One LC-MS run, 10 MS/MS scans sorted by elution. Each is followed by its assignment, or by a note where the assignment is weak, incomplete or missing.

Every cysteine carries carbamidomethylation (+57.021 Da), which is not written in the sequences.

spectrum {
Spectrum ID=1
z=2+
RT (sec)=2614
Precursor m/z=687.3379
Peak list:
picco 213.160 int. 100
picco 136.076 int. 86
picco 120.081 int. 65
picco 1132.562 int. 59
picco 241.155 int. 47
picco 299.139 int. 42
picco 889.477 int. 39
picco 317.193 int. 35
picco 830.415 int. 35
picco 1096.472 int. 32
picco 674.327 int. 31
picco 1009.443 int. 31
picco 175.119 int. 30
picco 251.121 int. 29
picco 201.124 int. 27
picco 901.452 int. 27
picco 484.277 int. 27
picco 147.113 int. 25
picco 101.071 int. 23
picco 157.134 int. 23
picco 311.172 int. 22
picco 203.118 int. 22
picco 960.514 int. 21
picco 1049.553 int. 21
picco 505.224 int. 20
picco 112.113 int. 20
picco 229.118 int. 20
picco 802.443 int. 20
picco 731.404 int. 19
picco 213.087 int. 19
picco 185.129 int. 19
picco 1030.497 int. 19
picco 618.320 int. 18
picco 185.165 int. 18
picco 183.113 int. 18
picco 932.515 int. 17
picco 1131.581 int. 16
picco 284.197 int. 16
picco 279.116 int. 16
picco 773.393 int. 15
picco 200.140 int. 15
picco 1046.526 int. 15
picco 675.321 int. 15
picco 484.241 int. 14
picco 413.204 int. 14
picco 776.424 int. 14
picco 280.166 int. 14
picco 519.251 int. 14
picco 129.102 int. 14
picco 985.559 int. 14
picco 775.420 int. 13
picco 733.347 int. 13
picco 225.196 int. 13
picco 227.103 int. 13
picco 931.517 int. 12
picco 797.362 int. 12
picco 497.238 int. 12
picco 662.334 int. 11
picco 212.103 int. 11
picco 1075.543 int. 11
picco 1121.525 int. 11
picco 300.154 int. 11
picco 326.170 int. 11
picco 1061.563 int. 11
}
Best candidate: ETIEAGPN(+0.98)SIWR (prob. 80%)
Ion assignments:
175.119	y1
773.393	y6
830.415	y7
901.452	y8
1030.497	y9
213.087	b2-H2O
326.170	b3-H2O

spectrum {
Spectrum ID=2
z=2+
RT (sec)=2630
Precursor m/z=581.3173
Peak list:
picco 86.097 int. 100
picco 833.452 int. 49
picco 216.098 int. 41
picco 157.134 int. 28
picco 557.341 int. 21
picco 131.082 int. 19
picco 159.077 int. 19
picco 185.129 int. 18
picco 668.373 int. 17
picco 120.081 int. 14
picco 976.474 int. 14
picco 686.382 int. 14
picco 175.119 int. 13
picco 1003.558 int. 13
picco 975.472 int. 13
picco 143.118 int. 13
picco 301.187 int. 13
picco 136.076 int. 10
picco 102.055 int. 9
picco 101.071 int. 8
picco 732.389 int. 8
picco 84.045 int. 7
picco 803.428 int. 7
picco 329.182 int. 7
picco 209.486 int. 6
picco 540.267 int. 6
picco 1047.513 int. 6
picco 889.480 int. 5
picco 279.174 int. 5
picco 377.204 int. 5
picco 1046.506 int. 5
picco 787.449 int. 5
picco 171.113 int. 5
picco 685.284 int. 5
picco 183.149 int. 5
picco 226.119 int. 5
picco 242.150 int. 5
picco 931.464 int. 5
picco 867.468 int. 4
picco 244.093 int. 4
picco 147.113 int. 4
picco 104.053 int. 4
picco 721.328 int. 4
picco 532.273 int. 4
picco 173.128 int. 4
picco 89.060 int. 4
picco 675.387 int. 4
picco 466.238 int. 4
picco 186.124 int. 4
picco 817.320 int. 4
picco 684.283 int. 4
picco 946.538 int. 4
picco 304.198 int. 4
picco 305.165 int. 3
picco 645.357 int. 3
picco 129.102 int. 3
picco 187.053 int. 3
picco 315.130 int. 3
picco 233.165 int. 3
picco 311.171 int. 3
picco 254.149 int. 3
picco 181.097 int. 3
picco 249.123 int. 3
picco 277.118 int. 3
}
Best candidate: SAGLFT(+27.99)PSVVR (prob. 90%)
Molecular formula: C52H84N14O16 | Bond coverage: 6 of 10 | Order taken from the database: S1-A2, P7-V10
Ion assignments:
175.119	y1
557.341	y5
279.174	y5^2
686.382	y6
833.452	y7
946.538	y8
1003.558	y9
159.077	b2
216.098	b3
329.182	b4
668.373	y6-H2O
311.171	b4-H2O
131.082	a2
301.187	a4
143.118	int GL-CO
171.113	int GL
242.150	int AGL
249.123	int FT(+27.99)-CO
277.118	int FT(+27.99)
86.097	immonium L/I
120.081	immonium F

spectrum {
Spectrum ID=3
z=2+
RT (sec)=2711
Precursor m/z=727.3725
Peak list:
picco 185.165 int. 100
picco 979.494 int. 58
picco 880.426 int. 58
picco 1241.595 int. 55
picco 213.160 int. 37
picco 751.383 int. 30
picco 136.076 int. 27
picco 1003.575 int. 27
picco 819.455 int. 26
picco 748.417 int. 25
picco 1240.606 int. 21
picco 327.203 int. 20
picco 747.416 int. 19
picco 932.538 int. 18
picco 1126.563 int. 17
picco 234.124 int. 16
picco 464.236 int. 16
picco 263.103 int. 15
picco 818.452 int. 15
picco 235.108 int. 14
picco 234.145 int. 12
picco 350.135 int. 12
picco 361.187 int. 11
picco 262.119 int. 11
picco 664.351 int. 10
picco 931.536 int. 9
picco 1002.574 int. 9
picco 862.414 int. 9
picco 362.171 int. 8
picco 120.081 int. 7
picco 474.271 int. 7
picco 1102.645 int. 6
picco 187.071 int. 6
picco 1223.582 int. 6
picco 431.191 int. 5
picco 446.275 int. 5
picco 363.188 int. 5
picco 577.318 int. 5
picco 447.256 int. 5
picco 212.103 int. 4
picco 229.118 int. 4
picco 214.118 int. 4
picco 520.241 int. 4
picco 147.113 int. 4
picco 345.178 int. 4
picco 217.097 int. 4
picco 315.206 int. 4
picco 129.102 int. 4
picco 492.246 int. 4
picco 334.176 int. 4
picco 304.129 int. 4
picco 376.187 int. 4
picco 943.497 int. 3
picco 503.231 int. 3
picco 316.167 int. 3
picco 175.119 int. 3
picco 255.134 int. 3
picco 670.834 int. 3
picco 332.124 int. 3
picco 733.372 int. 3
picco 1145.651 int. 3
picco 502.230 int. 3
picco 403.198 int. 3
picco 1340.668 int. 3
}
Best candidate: LVN(+0.98)FVESSLTESK (prob. 55%) or LVNFVESSLTESK picked at isotope +1 (prob. 40%)
Ion assignments (top candidate):
147.113	y1
234.145	y2
363.188	y3
464.236	y4
577.318	y5
664.351	y6
751.383	y7
880.426	y8
979.494	y9
1126.563	y10
1241.595	y11
1340.668	y12
670.834	y12^2
213.160	b2
129.102	y1-H2O
345.178	y3-H2O
733.372	y7-H2O
862.414	y8-H2O
1223.582	y11-H2O
185.165	a2
229.118	int VE
235.108	int N(+0.98)F-CO
263.103	int N(+0.98)F
362.171	int VN(+0.98)F
376.187	int FVE
120.081	immonium F

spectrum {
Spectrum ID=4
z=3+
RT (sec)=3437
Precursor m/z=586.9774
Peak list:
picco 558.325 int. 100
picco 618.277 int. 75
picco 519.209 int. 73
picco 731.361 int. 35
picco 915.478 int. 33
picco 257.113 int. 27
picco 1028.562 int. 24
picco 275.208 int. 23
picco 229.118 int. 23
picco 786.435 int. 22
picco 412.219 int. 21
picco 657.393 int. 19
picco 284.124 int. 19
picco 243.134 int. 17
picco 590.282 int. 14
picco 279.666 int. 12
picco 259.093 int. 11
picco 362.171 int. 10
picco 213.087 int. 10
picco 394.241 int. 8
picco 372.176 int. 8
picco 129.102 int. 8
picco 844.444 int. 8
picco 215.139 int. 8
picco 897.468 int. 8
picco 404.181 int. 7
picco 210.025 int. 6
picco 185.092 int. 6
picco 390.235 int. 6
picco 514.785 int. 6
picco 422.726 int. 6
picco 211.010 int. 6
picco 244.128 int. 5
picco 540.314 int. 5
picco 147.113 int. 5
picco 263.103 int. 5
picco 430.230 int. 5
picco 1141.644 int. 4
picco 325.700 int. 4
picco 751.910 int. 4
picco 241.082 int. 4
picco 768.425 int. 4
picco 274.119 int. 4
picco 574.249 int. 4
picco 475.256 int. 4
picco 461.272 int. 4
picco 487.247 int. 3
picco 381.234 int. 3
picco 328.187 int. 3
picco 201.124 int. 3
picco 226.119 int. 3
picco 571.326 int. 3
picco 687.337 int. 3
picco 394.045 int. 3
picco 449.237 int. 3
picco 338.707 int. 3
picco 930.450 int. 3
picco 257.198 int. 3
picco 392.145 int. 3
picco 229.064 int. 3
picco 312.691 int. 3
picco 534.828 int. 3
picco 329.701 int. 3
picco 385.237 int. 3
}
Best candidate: (+26.02)-TEFDVILEEVPADKK (prob. 90%)
Bond coverage: 13 of 14 | Order taken from the database: T1-E2
Ion assignments:
147.113	y1
275.208	y2
390.235	y3
461.272	y4
558.325	y5
279.666	y5^2
657.393	y6
786.435	y7
915.478	y8
1028.562	y9
514.785	y9^2
1141.644	y10
571.326	y10^2
751.910	y13^2
257.113	b2
404.181	b3
519.209	b4
618.277	b5
731.361	b6
844.444	b7
129.102	y1-H2O
257.198	y2-H2O
540.314	y5-H2O
768.425	y7-H2O
897.468	y8-H2O
449.237	y8-H2O^2
229.118	a2
590.282	a5
215.139	int LE-CO
241.082	int EE-H2O
243.134	int LE
244.128	int DK
259.093	int EE
263.103	int FD
284.124	int PAD
328.187	int DVI
362.171	int FDV
372.176	int LEE
392.145	int EFD
412.219	int PADK
475.256	int FDVI

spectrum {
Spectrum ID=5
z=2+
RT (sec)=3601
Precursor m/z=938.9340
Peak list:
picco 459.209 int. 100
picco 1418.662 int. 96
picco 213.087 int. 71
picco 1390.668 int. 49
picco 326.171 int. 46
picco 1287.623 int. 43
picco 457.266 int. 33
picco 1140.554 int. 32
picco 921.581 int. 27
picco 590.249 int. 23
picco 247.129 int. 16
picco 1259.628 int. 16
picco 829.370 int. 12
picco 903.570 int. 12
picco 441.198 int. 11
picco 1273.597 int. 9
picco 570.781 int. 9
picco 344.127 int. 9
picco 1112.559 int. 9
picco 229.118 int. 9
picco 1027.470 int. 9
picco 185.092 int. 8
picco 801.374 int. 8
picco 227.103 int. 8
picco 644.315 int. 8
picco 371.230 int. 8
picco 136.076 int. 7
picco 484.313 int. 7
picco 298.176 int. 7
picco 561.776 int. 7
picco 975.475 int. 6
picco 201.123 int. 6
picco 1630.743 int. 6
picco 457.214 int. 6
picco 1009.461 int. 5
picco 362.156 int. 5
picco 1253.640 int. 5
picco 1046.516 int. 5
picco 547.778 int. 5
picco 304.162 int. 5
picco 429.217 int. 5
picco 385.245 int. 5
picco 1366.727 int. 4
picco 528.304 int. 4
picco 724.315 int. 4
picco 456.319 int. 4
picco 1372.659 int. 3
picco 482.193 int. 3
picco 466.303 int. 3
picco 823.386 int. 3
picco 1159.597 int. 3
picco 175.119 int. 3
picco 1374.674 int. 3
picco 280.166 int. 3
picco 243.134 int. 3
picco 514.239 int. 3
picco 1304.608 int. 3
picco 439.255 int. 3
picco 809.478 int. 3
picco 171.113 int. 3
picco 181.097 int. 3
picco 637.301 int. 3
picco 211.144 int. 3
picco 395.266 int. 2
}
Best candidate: GIDRET(+27.99)EPTLFMPDLD (prob. 25%) or GIDRETEPT(+27.99)LFMPDLD (prob. 5%)
Ion assignments (top candidate):
247.129	y2
362.156	y3
459.209	y4
590.249	y5
171.113	b2
829.370	b7
1027.470	b9
514.239	b9^2
1140.554	b10
570.781	b10^2
1287.623	b11
644.315	b11^2
1418.662	b12
1630.743	b14
229.118	y2-H2O
441.198	y4-H2O
1009.461	b9-H2O
561.776	b10-H2O^2
801.374	a7
1112.559	a10
1259.628	a11
1390.668	a12
185.092	int PD-CO
213.087	int PD
227.103	int EP
326.171	int PDL
344.127	int MPD
457.214	int MPDL

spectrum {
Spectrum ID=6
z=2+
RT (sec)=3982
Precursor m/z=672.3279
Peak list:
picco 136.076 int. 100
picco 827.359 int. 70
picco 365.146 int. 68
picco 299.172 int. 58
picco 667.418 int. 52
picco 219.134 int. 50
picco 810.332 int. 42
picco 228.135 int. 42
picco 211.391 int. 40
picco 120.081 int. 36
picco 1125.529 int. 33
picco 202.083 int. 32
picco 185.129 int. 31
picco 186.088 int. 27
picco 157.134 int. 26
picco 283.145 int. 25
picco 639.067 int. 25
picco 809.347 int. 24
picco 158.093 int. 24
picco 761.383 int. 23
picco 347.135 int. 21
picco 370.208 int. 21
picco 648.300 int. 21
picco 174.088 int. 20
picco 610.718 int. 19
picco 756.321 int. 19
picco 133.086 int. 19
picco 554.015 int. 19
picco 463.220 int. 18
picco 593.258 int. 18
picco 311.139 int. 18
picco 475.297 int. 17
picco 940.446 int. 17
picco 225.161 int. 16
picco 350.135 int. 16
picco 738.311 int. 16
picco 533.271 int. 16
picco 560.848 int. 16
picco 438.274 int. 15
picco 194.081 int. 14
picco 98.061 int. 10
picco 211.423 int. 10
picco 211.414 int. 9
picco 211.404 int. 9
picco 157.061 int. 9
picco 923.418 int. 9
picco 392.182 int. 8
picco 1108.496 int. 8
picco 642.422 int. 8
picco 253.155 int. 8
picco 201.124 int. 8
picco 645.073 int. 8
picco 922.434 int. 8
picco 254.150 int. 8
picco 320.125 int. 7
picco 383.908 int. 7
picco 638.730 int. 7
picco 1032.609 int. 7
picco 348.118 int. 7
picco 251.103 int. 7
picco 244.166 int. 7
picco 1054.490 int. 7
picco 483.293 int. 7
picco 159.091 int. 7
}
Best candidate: NSYLDYAINALS (prob. 99%)
Molecular formula: C60H90N14O21 | Bond coverage: 8 of 11 | Order taken from the database: N1-S2, L4-D5, L11-S12
Ion assignments:
219.134	y2
202.083	b2
365.146	b3
593.258	b5
756.321	b6
827.359	b7
940.446	b8
1054.490	b9
1125.529	b10
201.124	y2-H2O
347.135	b3-H2O
348.118	b3-NH3
738.311	b6-H2O
809.347	b7-H2O
810.332	b7-NH3
922.434	b8-H2O
923.418	b8-NH3
1108.496	b10-NH3
174.088	a2
157.134	int AI-CO
158.093	int NA-CO
185.129	int AI
186.088	int NA
228.135	int IN
251.103	int SY
299.172	int AIN
350.135	int DYA
370.208	int AINA
392.182	int YLD
463.220	int LDYA
136.076	immonium Y

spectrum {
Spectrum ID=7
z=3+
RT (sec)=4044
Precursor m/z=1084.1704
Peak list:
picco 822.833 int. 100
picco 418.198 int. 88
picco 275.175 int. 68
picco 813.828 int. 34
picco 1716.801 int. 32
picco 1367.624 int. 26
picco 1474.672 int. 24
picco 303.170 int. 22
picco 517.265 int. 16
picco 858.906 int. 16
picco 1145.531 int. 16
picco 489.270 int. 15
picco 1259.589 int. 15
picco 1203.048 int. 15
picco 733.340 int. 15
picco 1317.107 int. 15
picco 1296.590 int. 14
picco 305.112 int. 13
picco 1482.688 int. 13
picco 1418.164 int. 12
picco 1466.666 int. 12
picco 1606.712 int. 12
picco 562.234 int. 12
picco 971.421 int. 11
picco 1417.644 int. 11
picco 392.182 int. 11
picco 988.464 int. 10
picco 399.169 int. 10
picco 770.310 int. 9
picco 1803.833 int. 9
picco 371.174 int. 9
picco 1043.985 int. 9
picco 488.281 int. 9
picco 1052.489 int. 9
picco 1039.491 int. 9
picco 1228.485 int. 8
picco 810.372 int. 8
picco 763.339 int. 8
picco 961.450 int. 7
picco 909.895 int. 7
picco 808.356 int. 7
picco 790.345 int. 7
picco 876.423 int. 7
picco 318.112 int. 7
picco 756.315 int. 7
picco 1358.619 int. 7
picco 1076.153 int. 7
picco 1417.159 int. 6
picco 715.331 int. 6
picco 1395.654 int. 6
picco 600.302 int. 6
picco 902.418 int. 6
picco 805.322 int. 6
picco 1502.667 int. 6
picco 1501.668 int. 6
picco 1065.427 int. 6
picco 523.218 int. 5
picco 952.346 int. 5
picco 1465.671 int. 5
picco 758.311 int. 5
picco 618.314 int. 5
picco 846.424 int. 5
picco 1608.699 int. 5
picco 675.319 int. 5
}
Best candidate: (+26.02)-LYDVTDLDWQTASPHSVQEYLCDELAR (prob. 85%)
Bond coverage: 19 of 26 | Order taken from the database: L1-Y2, T11-A12, Q18-E19, C22-D23, E24-R27
Ion assignments:
488.281	y4
763.339	y6
876.423	y7
1039.491	y8
1296.590	y10
1395.654	y11
1482.688	y12
810.372	y13^2
1716.801	y14
858.906	y14^2
1803.833	y15
902.418	y15^2
988.464	y17^2
1052.489	y18^2
1145.531	y19^2
1203.048	y20^2
1259.589	y21^2
1317.107	y22^2
1367.624	y23^2
1417.159	y24^2
1474.672	y25^2
303.170	b2
418.198	b3
517.265	b4
618.314	b5
733.340	b6
846.424	b7
961.450	b8
1465.671	y12-NH3
1043.985	y18-NH3^2
600.302	b5-H2O
715.331	b6-H2O
1358.619	b11-H2O
275.175	a2
489.270	a4

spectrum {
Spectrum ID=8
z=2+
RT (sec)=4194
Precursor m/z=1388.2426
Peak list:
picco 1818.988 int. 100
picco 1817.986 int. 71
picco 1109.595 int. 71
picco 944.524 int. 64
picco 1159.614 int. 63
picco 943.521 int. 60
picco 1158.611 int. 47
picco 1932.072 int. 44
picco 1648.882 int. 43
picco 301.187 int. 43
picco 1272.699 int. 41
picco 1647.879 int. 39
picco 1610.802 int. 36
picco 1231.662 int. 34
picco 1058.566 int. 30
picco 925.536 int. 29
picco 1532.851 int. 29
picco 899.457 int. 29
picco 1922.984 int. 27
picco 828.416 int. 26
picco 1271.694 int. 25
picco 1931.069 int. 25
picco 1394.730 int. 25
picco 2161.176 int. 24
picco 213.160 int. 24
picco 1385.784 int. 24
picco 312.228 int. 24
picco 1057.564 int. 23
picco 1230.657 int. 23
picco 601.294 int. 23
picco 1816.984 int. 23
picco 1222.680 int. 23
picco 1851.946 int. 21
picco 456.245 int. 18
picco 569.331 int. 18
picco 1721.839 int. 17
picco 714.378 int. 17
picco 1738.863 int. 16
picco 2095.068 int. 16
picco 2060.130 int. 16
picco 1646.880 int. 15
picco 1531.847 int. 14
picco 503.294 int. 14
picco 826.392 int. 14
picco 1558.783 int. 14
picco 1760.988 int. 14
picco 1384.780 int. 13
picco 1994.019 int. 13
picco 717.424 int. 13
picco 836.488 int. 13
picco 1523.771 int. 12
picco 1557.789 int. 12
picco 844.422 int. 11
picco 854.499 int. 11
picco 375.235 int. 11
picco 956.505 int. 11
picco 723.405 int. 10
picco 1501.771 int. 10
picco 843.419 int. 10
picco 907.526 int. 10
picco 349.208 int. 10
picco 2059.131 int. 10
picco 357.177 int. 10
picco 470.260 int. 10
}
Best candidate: ILDNSATQLGLDFLITNPETLQTVR picked at isotope +3 (prob. 99%)
Molecular formula: C122H202N32O41 | Bond coverage: 13 of 24 | Order taken from the database: I1-N4, S5-Q8, G10-L11, P18-E19, T20-L21, T23-R25
Ion assignments:
375.235	y3
503.294	y4
717.424	y6
943.521	y8
1057.564	y9
1158.611	y10
1271.694	y11
1384.780	y12
1531.847	y13
1646.880	y14
1816.984	y16
456.245	b4
843.419	b8
956.505	b9
826.392	b8-NH3
844.422	b8 M+1
944.524	y8 M+1
1058.566	y9 M+1
1159.614	y10 M+1
1272.699	y11 M+1
1385.784	y12 M+1
1532.851	y13 M+1
1647.879	y14 M+1
1648.882	y14 M+2
1817.986	y16 M+1
1818.988	y16 M+2

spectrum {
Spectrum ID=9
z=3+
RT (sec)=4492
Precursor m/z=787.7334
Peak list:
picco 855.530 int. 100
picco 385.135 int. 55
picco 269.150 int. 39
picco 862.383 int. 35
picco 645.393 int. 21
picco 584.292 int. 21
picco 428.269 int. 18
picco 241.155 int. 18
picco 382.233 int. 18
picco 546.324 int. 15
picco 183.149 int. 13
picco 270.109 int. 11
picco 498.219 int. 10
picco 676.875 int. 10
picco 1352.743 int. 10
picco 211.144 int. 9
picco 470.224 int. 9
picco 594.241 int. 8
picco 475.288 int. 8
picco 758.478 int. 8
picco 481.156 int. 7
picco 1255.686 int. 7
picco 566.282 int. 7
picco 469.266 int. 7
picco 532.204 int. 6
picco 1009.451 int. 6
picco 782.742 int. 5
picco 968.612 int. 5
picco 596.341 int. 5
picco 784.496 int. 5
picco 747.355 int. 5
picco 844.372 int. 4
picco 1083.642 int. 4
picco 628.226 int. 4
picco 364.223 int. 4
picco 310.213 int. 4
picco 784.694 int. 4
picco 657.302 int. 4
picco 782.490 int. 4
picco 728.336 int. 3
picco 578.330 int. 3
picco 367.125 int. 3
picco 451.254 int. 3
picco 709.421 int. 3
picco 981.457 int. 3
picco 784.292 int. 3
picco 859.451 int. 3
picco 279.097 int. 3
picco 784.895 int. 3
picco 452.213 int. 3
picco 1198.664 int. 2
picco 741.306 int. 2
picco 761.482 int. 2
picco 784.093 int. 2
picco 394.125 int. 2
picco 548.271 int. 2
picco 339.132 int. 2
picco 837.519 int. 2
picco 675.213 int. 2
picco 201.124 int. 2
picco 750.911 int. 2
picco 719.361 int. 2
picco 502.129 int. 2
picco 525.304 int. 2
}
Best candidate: (+26.02)-ELLSDYDFPGDDIPIVAGSALK (prob. 90%)
Bond coverage: 16 of 21 | Order taken from the database: E1-L2, G18-K22
Ion assignments:
475.288	y5
546.324	y6
645.393	y7
758.478	y8
855.530	y9
428.269	y9^2
968.612	y10
1083.642	y11
1198.664	y12
1255.686	y13
1352.743	y14
676.875	y14^2
269.150	b2
382.233	b3
469.266	b4
584.292	b5
747.355	b6
862.383	b7
1009.451	b8
201.124	y4-NH3^2
837.519	y9-H2O
364.223	b3-H2O
451.254	b4-H2O
566.282	b5-H2O
844.372	b7-H2O
241.155	a2
719.361	a6
981.457	a8
183.149	int IP-CO
211.144	int IP
270.109	int PGD
279.097	int DY
310.213	int PIV
385.135	int PGDD
394.125	int DYD
481.156	int SDYD
498.219	int PGDDI
525.304	int PIVAGS

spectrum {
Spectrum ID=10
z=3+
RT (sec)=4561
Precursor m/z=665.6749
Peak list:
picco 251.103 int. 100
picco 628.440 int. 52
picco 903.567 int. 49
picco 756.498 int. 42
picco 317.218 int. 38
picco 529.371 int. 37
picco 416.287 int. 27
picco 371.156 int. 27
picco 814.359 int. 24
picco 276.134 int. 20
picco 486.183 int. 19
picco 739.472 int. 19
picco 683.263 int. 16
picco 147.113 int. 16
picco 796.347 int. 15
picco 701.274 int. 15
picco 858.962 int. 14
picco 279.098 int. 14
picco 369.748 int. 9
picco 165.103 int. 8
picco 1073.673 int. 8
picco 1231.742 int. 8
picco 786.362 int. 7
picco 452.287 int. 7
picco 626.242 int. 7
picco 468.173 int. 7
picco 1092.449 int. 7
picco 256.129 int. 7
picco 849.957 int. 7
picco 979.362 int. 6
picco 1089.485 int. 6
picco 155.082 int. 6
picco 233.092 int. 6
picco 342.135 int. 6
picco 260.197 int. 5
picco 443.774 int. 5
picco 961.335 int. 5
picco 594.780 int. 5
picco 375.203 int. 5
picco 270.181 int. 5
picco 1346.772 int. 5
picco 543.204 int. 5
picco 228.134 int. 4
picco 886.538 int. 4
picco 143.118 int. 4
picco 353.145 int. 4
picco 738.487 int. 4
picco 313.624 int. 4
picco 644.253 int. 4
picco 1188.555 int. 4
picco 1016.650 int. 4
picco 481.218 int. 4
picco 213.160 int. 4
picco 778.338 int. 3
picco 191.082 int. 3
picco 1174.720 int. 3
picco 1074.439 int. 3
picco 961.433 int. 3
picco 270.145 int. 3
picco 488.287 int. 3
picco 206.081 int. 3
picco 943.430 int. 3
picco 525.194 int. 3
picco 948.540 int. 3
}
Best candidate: DYPGTDN(+0.98)GTGLFQVLVGLK (prob. 95%)
Molecular formula: C90H139N21O30 | Bond coverage: 14 of 18 | Order taken from the database: D1-Y2, P3-D6
Ion assignments:
147.113	y1
260.197	y2
317.218	y3
416.287	y4
529.371	y5
628.440	y6
756.498	y7
903.567	y8
452.287	y8^2
1016.650	y9
1073.673	y10
1174.720	y11
1231.742	y12
1346.772	y13
858.962	y17^2
279.098	b2
979.362	b10
1092.449	b11
739.472	y7-NH3
886.538	y8-NH3
443.774	y8-NH3^2
849.957	y17-H2O^2
1074.439	b11-H2O
251.103	a2
155.082	int PG
213.160	int VL
228.134	int QV
256.129	int PGT
270.181	int LVG
276.134	int FQ
371.156	int PGTD
375.203	int FQV
486.183	int PGTDN(+0.98)
488.287	int LFQV
543.204	int PGTDN(+0.98)G

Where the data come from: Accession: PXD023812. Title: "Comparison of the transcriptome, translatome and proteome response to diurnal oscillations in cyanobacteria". Sample organism: Synechocystis sp. PCC 6803 substr. GT-I. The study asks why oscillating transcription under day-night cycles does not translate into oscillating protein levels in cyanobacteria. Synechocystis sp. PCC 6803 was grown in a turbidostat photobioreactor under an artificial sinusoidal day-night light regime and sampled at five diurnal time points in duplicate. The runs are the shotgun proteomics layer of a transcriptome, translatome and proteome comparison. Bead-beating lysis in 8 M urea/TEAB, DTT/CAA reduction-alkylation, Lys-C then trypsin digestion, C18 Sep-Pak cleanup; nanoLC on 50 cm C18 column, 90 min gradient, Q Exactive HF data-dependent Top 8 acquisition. Sample details: strain: PCC 6803 substrain GT-I; material: cells; medium: BG-11; setting: turbidostat photobioreactor, artificial day-night light regime, 7% CO2. Proteolysis: trypsin. Instrument = Q Exactive HF; fragmentation = HCD.